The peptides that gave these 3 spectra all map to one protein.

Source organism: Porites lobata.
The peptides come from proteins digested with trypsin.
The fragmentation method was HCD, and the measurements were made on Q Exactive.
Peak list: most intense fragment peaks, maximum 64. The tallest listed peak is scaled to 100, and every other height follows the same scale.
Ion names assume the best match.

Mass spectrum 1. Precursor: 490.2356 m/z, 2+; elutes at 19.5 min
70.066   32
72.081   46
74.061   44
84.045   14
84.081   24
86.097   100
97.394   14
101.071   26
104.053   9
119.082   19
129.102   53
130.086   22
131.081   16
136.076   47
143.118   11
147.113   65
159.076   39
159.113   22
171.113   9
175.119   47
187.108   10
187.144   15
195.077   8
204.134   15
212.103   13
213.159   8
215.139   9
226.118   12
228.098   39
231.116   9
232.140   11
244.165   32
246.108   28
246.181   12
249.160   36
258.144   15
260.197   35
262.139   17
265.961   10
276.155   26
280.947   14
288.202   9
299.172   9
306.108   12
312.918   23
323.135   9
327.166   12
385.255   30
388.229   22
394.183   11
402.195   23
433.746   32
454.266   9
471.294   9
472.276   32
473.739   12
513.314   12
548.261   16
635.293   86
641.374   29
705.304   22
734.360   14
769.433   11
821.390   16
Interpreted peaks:
| m/z | ion |
|---|---|
| 72.081 | immonium V |
| 74.061 | a1 |
| 131.081 | a2 |
| 159.076 | b2 |
| 175.119 | y1 |
| 228.098 | b3-H2O |
| 232.140 | y2 |
| 246.108 | b3 |
| 327.166 | b4-H2O |
| 388.229 | y4 |
| 402.195 | y8-H2O++ |
| 548.261 | y5 |
| 635.293 | y6 |
| 734.360 | y7 |
| 821.390 | y8 |
Best hit: TGSVSC[Carbamidomethyl]GVGR 99%

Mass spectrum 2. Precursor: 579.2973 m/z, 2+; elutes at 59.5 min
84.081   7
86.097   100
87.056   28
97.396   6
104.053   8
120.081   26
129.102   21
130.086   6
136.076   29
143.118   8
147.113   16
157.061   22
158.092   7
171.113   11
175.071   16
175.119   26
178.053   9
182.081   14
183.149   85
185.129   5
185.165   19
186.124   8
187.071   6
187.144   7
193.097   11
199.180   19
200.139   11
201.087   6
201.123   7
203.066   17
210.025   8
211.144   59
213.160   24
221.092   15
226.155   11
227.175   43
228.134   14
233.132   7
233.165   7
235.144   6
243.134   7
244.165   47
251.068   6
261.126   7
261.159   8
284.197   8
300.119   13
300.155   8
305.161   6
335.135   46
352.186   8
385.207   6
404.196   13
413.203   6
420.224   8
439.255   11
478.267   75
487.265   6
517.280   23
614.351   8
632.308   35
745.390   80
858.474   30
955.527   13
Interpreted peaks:
| m/z | ion |
|---|---|
| 84.081 | immonium K-NH3 |
| 86.097 | immonium L/I |
| 129.102 | y1-H2O |
| 130.086 | y1-NH3 |
| 147.113 | y1 |
| 175.071 | a2 |
| 203.066 | b2 |
| 226.155 | y2-H2O |
| 244.165 | y2 |
| 300.119 | b3 |
| 385.207 | a4 |
| 404.196 | y3 |
| 413.203 | b4 |
| 439.255 | int DPLL |
| 478.267 | y8++ |
| 517.280 | y4 |
| 632.308 | y5 |
| 745.390 | y6 |
| 858.474 | y7 |
| 955.527 | y8 |
Best hit: SDPLLDLC[Carbamidomethyl]PK 99%

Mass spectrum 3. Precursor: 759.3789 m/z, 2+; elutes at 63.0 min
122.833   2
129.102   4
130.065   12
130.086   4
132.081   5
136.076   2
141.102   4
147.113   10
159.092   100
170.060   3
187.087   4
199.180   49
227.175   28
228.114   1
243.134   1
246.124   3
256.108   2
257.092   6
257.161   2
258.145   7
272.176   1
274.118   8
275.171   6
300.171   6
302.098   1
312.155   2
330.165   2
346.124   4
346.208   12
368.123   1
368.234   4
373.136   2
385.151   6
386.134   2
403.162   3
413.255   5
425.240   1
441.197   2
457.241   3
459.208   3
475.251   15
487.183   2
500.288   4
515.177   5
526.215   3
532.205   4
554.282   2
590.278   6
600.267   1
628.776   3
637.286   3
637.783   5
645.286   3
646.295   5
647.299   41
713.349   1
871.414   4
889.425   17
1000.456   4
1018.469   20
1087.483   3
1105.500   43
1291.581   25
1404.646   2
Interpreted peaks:
| m/z | ion |
|---|---|
| 129.102 | y1-H2O |
| 130.086 | y1-NH3 |
| 147.113 | y1 |
| 159.092 | immonium W |
| 199.180 | a2 |
| 227.175 | b2 |
| 243.134 | int EL |
| 246.124 | int WS-CO |
| 256.108 | int WS-H2O |
| 257.161 | y2-H2O |
| 258.145 | y2-NH3 |
| 272.176 | int LW-CO |
| 274.118 | int WS |
| 275.171 | y2 |
| 300.171 | int LW |
| 302.098 | int GDE |
| 346.124 | int SEE |
| 346.208 | y3 |
| 373.136 | int GDEA |
| 385.151 | int WSE-H2O |
| 403.162 | int WSE |
| 413.255 | b3 |
| 457.241 | y4-H2O |
| 459.208 | int SEEL |
| 475.251 | y4 |
| 500.288 | b4 |
| 532.205 | int WSEE |
| 590.278 | y5 |
| 637.286 | y11-H2O++ |
| 637.783 | y11-NH3++ |
| 646.295 | y11++ |
| 647.299 | y6 |
| 871.414 | y8-H2O |
| 889.425 | y8 |
| 1000.456 | y9-H2O |
| 1018.469 | y9 |
| 1087.483 | y10-H2O |
| 1105.500 | y10 |
| 1291.581 | y11 |
Best hit: LLWSEELGDEAQK 99%

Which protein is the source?
Peptidase S1 domain-containing protein (PLOB_00020214, A0ABN8RFY5).

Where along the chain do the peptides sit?
LLWSEELGDEAQK (986-998), SDPLLDLCPK (1039-1048), TGSVSCGVGR (1159-1168).

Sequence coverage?
covered=33; length=1410 residues; coverage=2%